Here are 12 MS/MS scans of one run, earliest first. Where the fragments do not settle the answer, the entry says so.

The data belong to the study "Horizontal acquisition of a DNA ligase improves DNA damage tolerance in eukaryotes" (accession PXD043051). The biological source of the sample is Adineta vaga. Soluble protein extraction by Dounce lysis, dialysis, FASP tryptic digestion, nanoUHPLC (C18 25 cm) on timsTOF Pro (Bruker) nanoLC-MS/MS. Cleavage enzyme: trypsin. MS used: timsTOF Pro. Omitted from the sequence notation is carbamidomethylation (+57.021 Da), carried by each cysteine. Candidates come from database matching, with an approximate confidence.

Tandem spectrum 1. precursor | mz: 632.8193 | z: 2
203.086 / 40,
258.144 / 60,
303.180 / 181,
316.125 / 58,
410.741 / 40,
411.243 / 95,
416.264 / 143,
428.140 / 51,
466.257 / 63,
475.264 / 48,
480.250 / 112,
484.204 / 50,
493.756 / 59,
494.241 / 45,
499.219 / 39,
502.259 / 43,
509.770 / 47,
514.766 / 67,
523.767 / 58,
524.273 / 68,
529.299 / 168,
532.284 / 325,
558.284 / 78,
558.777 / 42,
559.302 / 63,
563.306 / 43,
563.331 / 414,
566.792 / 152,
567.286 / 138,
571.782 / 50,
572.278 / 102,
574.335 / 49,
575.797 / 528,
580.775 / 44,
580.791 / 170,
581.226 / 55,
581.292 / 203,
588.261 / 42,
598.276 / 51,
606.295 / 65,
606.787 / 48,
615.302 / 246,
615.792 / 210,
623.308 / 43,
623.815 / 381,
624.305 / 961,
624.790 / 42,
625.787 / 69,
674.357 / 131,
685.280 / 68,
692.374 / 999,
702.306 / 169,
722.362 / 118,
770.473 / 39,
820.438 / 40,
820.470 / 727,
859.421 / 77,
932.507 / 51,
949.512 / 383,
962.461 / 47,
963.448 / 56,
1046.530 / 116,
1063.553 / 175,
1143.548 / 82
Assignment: NSNEKEFLQR
Certainty: very strong, 99%
Identified fragments: 258.14 internal-EK, 303.18 y2, 316.13 b3, 410.74 y6²⁺, 416.26 y3, 428.14 b4-NH3, 466.26 y7-H2O²⁺, 475.26 y7²⁺, 523.77 y8-NH3²⁺, 524.27 y8-NH3²⁺ 13C, 532.28 y8²⁺, 563.33 y4, 566.79 y9-H2O²⁺, 567.29 y9-NH3²⁺, 575.80 y9²⁺, 623.82 precursor-H2O²⁺, 624.31 precursor-NH3²⁺, 674.36 y5-H2O, 685.28 b6-NH3, 692.37 y5, 702.31 b6, 820.47 y6, 949.51 y7, 962.46 b8, 1046.53 y8-NH3, 1063.55 y8

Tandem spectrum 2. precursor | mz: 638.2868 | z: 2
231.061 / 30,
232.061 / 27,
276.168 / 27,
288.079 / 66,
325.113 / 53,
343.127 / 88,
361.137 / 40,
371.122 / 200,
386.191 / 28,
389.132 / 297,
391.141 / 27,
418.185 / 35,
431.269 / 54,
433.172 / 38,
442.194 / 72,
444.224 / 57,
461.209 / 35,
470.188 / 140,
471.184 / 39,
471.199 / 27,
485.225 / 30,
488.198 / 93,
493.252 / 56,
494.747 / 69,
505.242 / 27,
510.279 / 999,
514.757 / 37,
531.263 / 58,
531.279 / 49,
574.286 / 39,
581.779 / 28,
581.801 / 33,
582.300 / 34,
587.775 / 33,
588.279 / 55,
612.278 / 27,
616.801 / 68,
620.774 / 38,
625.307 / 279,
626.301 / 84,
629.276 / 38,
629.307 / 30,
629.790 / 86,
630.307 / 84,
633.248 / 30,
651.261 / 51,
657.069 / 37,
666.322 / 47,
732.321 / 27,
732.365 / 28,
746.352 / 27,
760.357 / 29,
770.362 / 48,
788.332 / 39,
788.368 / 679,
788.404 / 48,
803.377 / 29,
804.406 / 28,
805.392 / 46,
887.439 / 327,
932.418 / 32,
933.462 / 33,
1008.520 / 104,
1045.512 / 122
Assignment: DDGTVYDPHTR
Certainty: very strong, 99%
Identified fragments: 231.06 b2, 276.17 y2, 288.08 b3, 361.14 a4, 371.12 b4-H2O, 389.13 b4, 444.22 y7²⁺, 470.19 b5-H2O, 488.20 b5, 493.25 y4-NH3, 494.75 y8²⁺, 510.28 y4, 625.31 y5, 629.28 precursor-H2O²⁺, 633.25 b6-H2O, 651.26 b6, 770.36 y6-H2O, 788.37 y6, 887.44 y7, 1045.51 y9

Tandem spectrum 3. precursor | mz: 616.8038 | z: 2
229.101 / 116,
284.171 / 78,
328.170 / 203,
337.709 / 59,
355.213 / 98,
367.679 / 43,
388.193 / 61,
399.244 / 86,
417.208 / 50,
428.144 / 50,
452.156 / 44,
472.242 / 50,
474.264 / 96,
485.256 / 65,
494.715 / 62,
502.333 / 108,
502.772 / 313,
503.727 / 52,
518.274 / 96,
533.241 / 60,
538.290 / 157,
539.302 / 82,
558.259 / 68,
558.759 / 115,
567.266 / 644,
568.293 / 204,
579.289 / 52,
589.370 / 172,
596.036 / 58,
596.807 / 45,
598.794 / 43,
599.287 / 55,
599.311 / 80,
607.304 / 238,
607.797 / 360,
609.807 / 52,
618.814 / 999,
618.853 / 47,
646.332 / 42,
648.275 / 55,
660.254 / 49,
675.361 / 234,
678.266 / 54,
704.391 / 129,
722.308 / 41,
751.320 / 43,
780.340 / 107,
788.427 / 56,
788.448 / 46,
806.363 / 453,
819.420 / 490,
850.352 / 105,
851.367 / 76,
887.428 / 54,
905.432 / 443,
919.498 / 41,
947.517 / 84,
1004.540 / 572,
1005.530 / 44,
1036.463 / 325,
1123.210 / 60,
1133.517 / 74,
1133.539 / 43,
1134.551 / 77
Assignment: VPMVCQYAHK
Certainty: very strong, 99%
Identified fragments: 284.17 y2, 328.17 b3, 355.21 y3, 518.27 y4, 558.76 y9-NH3²⁺, 567.27 y9²⁺, 607.80 precursor-H2O²⁺, 646.33 y5, 806.36 y6, 905.43 y7, 1036.46 y8, 1133.52 y9

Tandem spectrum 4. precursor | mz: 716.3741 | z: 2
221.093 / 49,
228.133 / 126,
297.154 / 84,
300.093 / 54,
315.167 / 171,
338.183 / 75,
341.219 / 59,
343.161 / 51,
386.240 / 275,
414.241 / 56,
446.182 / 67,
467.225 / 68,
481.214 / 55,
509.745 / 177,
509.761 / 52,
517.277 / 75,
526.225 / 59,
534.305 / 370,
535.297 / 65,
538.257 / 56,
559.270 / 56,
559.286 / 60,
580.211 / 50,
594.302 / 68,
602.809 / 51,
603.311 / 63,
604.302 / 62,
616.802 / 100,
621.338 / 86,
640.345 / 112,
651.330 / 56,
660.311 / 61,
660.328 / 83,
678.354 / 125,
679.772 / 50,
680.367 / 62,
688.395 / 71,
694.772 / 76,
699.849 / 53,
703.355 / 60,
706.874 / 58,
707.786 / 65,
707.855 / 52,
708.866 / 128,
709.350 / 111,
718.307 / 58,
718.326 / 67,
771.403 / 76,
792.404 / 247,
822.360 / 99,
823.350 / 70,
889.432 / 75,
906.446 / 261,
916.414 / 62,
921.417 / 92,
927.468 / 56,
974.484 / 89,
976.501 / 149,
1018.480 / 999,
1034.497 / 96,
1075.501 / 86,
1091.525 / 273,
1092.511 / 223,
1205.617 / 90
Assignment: INIGQNNGSPVYR
Certainty: very strong, 99%
Identified fragments: 228.13 b2, 338.18 y2, 341.22 b3, 517.28 y4-NH3, 534.31 y4, 594.30 y11-NH3²⁺, 602.81 y11²⁺, 603.31 y11²⁺ 13C, 621.34 y5, 640.35 b6, 678.35 y6, 707.86 precursor-NH3²⁺, 792.40 y7, 906.45 y8, 1034.50 y9, 1091.53 y10

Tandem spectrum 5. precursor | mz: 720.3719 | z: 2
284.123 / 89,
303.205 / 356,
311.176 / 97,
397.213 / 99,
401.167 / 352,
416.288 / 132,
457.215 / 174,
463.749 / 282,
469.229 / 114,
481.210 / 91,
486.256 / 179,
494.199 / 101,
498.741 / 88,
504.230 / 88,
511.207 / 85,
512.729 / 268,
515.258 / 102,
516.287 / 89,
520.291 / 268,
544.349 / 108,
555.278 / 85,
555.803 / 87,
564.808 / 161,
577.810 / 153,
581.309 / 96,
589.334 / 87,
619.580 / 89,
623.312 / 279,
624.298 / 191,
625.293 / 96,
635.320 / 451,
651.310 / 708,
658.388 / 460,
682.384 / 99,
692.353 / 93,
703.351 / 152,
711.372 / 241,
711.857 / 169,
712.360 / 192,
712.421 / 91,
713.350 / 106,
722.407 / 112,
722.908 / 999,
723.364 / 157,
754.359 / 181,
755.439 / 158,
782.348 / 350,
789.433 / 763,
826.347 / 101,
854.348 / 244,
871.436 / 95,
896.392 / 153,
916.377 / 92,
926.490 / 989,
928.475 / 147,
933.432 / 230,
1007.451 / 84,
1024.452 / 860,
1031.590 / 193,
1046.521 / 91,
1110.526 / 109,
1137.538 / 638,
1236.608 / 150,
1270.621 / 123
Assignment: GIDDIHMNQIVGK
Certainty: very strong, 99%
Identified fragments: 303.21 y3, 401.17 b4, 416.29 y4, 463.75 y8²⁺, 511.21 internal-HMNQ, 512.73 b9²⁺, 520.29 y9²⁺, 544.35 y5, 577.81 y10²⁺, 623.31 a6, 635.32 y11²⁺, 651.31 b6, 658.39 y6, 711.37 precursor-H2O²⁺, 711.86 precursor-NH3²⁺, 712.36 precursor-NH3²⁺ 13C, 754.36 a7, 782.35 b7, 789.43 y7, 896.39 b8, 926.49 y8, 1024.45 b9, 1137.54 b10, 1236.61 b11

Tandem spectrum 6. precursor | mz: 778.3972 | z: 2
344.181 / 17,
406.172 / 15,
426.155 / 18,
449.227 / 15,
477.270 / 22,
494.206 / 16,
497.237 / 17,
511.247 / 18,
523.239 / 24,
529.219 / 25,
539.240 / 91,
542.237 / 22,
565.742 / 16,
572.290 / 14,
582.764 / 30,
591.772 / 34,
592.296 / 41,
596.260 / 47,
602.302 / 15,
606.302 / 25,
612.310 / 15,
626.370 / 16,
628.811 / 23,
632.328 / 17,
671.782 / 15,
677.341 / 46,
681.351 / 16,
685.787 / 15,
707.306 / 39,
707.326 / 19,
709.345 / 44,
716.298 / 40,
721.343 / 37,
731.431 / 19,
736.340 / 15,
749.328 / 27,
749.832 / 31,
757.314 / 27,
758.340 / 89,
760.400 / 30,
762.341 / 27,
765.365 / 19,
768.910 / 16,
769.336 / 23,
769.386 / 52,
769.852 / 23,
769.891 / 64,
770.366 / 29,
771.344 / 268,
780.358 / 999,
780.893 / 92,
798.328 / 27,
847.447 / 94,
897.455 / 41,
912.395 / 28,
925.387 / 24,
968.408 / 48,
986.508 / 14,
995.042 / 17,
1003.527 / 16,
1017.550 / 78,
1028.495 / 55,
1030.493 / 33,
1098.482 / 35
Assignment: HGACLGLGLAAMGTAR
Certainty: strong, 90%
Identified fragments: 426.16 b4, 511.25 a5, 539.24 b5, 596.26 b6, 606.30 y6, 677.34 y7, 681.35 y14²⁺, 709.35 b7, 769.39 precursor-H2O²⁺, 769.89 precursor-H2O²⁺ 13C, 847.45 y9, 1017.55 y11

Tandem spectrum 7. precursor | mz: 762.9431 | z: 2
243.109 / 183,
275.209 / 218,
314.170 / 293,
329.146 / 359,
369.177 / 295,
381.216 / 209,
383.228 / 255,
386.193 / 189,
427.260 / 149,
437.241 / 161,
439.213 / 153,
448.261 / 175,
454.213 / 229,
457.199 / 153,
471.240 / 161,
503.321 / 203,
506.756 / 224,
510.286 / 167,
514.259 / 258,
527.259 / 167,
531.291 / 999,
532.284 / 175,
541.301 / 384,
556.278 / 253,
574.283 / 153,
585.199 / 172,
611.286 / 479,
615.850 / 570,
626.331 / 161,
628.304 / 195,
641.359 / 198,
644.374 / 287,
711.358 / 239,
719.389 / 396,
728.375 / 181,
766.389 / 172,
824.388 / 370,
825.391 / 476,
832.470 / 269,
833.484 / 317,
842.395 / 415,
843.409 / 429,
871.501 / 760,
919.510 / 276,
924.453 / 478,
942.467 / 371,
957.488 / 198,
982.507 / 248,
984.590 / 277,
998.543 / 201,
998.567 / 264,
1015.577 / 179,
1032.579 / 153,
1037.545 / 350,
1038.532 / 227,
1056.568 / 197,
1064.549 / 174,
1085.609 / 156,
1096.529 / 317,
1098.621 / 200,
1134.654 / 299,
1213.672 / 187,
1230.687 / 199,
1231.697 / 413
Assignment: LAELNINILPASTR
Certainty: strong, 90%
Identified fragments: 314.17 b3, 427.26 b4, 514.26 y5-NH3, 531.29 y5, 541.30 b5, 644.37 y6, 871.50 y8, 984.59 y9, 1098.62 y10, 1231.70 b12-H2O

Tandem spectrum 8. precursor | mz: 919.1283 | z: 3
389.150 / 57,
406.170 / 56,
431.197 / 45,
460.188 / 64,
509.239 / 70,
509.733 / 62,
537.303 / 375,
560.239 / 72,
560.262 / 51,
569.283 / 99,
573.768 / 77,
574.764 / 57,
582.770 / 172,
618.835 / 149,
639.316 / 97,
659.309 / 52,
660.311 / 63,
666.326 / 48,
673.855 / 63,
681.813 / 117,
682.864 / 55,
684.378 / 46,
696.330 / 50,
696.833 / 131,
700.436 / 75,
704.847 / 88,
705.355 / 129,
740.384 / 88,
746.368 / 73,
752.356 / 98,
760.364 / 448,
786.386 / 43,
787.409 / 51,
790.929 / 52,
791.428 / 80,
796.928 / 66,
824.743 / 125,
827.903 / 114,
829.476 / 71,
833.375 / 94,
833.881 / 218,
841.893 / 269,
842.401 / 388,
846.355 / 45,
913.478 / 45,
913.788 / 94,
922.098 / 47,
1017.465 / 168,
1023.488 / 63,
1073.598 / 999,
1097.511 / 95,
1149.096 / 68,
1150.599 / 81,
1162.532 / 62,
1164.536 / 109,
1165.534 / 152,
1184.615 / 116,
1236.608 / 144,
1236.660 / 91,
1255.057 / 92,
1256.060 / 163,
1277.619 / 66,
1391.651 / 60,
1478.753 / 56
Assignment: KLCEETQQFINQYPFENVINIK
Certainty: strong, 90%
Identified fragments: 406.17 internal-NQY, 509.24 b8²⁺, 537.30 y9²⁺, 573.77 b9-H2O²⁺, 582.77 b9²⁺, 618.84 y10²⁺, 639.32 b10²⁺, 673.86 y11-H2O²⁺, 682.86 y11²⁺, 696.33 b11²⁺, 700.44 y6, 760.36 b12²⁺, 829.48 y7, 833.38 b13-NH3²⁺, 841.89 b13²⁺, 842.40 b13²⁺ 13C, 1017.47 b8, 1073.60 y9, 1164.54 b9, 1165.53 b9 13C, 1236.66 y10, 1277.62 b10, 1391.65 b11, 1478.75 y12

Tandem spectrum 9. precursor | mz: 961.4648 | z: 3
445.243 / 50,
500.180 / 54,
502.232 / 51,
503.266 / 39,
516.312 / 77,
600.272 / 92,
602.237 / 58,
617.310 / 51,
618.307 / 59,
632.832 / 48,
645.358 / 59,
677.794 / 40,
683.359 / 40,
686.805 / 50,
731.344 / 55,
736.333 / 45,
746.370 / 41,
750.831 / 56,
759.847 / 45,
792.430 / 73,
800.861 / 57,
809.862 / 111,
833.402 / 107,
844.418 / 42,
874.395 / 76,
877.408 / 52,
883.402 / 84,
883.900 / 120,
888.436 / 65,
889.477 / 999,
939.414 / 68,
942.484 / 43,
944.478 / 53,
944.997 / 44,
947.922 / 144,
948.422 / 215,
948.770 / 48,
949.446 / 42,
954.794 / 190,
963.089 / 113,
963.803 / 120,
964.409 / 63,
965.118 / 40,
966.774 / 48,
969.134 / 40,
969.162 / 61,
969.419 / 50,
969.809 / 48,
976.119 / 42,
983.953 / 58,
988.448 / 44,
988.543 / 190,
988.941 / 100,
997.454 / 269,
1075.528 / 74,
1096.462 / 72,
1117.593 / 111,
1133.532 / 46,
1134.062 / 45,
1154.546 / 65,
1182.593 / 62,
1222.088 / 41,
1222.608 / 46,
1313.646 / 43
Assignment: KCTLNPYYNESFTFEVPFEQIQK
Certainty: very strong, 99%
Identified fragments: 445.24 y7²⁺, 502.23 internal-PFEQ, 503.27 b4, 516.31 y4, 600.27 b5-NH3, 617.31 b5, 632.83 y10²⁺, 645.36 y5, 683.36 y11²⁺, 750.83 b12-NH3²⁺, 792.43 y6, 800.86 b13-H2O²⁺, 809.86 b13²⁺, 874.40 b14-H2O²⁺, 883.40 b14²⁺, 883.90 b14²⁺ 13C, 889.48 y7, 939.41 b15-NH3²⁺, 947.92 b15²⁺, 948.42 b15²⁺ 13C, 988.45 b16-H2O²⁺, 988.54 y8, 988.94 b16-NH3²⁺, 997.45 b16²⁺, 1117.59 y9, 1133.53 y18²⁺, 1154.55 b9

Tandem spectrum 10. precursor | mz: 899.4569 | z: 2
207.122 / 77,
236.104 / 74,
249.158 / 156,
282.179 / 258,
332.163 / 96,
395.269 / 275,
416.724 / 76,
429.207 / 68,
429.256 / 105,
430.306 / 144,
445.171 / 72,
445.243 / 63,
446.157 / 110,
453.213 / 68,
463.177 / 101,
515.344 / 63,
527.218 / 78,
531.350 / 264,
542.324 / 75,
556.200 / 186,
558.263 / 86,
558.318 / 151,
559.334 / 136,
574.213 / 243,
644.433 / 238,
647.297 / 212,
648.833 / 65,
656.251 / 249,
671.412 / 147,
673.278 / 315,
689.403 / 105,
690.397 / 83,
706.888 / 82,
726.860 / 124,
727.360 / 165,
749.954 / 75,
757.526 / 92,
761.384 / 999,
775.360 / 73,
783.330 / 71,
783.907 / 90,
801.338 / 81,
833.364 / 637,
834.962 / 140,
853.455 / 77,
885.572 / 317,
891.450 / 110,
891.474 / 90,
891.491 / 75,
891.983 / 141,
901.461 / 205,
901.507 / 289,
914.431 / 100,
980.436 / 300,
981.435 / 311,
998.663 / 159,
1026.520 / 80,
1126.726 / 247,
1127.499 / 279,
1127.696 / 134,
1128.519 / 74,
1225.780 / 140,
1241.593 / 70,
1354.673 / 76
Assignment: YIPAIIFFGEGEQDAK
Certainty: strong, 90%
Identified fragments: 249.16 a2, 282.18 internal-IPA, 445.24 b4, 647.30 y6, 671.41 b6, 689.40 internal-PAIIFF, 761.38 y14²⁺, 833.36 y8, 980.44 y9, 981.44 y9 13C, 1127.50 y10

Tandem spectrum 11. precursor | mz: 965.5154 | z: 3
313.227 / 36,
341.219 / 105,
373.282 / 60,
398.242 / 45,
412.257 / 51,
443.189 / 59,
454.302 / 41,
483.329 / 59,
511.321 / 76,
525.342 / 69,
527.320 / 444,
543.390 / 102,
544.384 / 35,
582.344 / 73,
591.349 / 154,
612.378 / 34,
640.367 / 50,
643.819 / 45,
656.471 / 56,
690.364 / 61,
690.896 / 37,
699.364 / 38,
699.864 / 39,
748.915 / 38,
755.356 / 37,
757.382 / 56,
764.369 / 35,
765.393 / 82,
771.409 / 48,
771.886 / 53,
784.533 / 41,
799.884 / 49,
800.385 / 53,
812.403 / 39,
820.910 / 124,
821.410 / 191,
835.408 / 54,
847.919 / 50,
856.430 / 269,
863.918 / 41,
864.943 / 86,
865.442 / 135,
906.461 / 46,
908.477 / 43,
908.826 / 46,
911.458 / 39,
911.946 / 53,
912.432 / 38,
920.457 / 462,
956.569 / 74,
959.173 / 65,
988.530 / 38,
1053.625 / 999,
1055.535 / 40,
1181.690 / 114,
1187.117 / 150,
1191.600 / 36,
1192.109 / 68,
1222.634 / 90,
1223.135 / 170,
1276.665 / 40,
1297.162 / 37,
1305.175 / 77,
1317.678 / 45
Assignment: GIIGGLEM(ox)FHQTVDQAQPGDQLGILLK
Certainty: strong, 90%
Identified fragments: 341.22 b4, 373.28 y3, 398.24 b5, 412.26 internal-QLGI, 443.19 internal-DQAQ, 483.33 a6, 511.32 b6, 527.32 y10²⁺, 543.39 y5, 582.34 y11-H2O²⁺, 591.35 y11²⁺, 640.37 b7, 656.47 y6, 690.90 y13²⁺, 784.53 y7, 912.43 b17-H2O²⁺, 956.57 y9, 1053.63 y10, 1181.69 y11, 1297.16 y24-H2O²⁺

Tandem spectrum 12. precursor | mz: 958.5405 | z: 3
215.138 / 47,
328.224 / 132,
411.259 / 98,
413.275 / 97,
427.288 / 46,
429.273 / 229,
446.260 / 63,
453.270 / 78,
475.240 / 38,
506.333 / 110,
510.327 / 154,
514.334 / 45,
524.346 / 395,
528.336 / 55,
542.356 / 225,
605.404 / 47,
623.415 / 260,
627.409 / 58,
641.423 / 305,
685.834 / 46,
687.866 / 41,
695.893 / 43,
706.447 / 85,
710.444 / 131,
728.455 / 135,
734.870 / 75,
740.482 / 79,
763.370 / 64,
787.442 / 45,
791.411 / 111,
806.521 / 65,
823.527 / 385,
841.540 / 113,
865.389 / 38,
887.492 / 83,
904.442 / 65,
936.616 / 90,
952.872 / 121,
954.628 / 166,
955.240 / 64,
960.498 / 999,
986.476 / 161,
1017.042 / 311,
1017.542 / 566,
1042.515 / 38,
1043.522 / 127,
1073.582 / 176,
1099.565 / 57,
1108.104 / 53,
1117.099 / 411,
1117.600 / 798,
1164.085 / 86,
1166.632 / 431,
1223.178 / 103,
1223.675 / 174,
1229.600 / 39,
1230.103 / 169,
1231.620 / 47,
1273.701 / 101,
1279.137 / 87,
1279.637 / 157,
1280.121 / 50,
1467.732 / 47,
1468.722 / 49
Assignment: TLLSLLSIVTVTTKAEVQAHQHTRAR
Certainty: weak, 60%
Identified fragments: 215.14 b2, 328.22 b3, 413.28 internal-LSIV, 427.29 internal-LLSL, 510.33 b5-H2O, 528.34 b5, 623.42 b6-H2O, 641.42 b6, 710.44 b7-H2O, 728.46 b7, 823.53 b8-H2O, 841.54 b8, 952.87 precursor-NH3³⁺, 1017.04 y18²⁺, 1017.54 y18²⁺ 13C, 1073.58 y19²⁺, 1108.10 y20-H2O²⁺, 1117.10 y20²⁺, 1117.60 y20²⁺ 13C, 1273.70 y23²⁺